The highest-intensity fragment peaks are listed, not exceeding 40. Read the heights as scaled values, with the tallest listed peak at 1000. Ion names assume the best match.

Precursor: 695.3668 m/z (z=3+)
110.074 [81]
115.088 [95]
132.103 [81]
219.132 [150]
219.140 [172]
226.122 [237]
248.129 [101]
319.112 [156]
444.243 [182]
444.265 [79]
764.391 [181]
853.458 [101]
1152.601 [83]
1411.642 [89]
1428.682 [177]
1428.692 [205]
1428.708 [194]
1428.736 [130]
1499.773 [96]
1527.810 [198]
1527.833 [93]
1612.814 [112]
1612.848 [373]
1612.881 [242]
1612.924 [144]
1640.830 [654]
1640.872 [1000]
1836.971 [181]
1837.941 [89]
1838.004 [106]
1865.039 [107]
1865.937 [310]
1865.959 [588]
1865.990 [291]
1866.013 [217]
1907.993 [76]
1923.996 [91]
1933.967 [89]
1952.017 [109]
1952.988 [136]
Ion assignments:
| m/z | ion |
|---|---|
| 132.103 | y1 +I |
| 219.132 | y2 +S |
| 444.243 | y4 +PQ |
| 1152.601 | b9 |
| 1428.708 | b11 +FE |
| 764.391 | b12^2+ +V |
| 1640.872 | b13 +I |
| 1865.959 | b15 +PQ |
| 1952.988 | b16 +S |
| 110.074 | immonium H |
Call: (-17.03)-QEHTYRVVRFEVIPQSI
Probability correct: 90%
Modified residues: cyclisation to pyroglutamate on the N-terminus | Chemical formula: C95H146N26O27 | Theoretical neutral mass: 2083.0851 Da | Backbone bonds with an ion: 6 of 16 | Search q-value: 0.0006 | Source protein: Transmembrane 9 superfamily member 4 (TM9SF4, Q92544) | Location: 198-214 | Residues whose order the peaks leave open: Q1-R9, F10-E11, P14-Q15

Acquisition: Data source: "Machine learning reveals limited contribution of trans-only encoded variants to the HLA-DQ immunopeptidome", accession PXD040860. Origin (species): Homo sapiens. Sample details: run type: fraction series; strain: IHW09090; material: HLA-homozygous B lymphoblastoid cells; medium: RPMI with 15% fetal bovine serum and sodium pyruvate; extract: HLA-DQ-bound peptides (SPVL3 antibody affinity eluate); fraction: RP-HPLC fraction 23. These are peptides measured without any protease digest. MS/MS acquired on TripleTOF 5600.